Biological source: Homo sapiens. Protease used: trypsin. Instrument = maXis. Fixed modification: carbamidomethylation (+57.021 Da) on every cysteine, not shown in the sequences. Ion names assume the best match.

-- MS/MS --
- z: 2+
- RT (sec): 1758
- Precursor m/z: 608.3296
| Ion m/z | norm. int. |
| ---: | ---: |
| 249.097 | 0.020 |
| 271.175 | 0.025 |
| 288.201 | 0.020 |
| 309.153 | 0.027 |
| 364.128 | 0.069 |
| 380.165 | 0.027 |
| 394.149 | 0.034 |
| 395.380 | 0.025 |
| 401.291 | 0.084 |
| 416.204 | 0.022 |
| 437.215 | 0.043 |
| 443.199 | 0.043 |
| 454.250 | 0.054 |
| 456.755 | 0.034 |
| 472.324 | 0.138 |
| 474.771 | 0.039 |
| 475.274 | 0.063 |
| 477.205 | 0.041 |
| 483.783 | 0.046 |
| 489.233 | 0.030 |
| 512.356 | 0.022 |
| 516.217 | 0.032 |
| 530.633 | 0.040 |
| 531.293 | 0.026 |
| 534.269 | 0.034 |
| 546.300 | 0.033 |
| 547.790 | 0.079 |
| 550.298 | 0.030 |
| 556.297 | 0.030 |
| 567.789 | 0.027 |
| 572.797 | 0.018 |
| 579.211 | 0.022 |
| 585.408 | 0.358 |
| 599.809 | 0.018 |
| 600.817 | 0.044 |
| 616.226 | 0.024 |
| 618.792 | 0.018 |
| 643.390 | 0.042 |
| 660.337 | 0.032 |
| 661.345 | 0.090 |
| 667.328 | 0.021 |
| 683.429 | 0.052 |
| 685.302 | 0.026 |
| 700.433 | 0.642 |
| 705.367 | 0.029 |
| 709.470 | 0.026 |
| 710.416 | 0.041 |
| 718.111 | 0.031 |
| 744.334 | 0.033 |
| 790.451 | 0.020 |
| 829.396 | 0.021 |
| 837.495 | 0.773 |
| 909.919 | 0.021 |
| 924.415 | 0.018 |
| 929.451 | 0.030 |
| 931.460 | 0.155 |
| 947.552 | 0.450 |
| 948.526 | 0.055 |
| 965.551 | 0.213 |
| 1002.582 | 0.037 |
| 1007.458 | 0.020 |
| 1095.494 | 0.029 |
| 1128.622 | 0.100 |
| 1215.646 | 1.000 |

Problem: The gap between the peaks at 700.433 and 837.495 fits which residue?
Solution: The gap amounts to 137.062; the matching residue is histidine (H) at residue mass 137.059.

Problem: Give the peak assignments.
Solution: 1215.65 parent, 837.50 y7, 700.43 y6, 947.55 y8-H2O, 585.41 y5, 965.55 y8, 472.32 y4, 1128.62 y9, 401.29 y3, 948.53 y8-NH3, 437.22 internal HDLA, 474.77 y8-NH3++, 744.33 b6, 516.22 b4, 556.30 y9-NH3++, 271.18 y2-NH3, 288.20 y2, 599.81 parent-NH3++

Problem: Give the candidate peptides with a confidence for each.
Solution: SYQHDLALLR [0.99]

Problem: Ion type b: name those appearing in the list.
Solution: b4 and b6.